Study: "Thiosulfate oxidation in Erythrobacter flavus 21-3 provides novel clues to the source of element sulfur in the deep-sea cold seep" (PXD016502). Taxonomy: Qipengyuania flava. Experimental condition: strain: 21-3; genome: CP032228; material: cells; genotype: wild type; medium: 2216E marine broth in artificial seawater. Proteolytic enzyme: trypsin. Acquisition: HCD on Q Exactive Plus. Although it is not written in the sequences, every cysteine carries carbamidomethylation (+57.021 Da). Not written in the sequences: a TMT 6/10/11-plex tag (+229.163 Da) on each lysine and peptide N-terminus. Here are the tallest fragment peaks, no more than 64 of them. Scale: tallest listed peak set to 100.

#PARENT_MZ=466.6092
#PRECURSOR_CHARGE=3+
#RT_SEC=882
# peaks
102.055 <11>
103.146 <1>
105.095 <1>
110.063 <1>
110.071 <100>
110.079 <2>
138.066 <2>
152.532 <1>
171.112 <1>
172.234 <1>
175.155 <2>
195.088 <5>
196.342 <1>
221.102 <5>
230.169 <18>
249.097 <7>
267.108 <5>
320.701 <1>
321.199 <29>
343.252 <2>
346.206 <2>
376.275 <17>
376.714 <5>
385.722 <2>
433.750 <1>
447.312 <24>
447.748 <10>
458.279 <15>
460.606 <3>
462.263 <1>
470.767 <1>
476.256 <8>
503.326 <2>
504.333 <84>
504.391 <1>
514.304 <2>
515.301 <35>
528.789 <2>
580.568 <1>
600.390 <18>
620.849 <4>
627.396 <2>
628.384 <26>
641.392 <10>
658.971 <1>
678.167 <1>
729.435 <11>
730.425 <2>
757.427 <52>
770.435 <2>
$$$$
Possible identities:
1) LDGIEHGAK (0.99)
Modified residues: only the fixed ones | Calculated mass: 1396.8080 Da | Error: -1.6 ppm | Bonds covered: 8 of 8 | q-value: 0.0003 | Taxon: Qipengyuania flava
Matched peaks: 376.28: y1, 447.31: y2, 504.33: y3, 641.39: y4, 321.20: y4 2+, 770.44: y5, 385.72: y5 2+, 343.25: b1, 458.28: b2, 515.30: b3, 628.38: b4, 757.43: b5, 447.75: b6 2+, 476.26: b7 2+, 376.71: y5-H2O 2+, 433.75: y6-NH3 2+, 462.26: y7-NH3 2+, 600.39: a4, 729.44: a5, 460.61: precursor-H2O 3+, 171.11: internal GI, 195.09: internal HG, 249.10: internal EH-H2O, 267.11: internal EH, 102.06: immonium E, 110.07: immonium H, 230.17: tag ion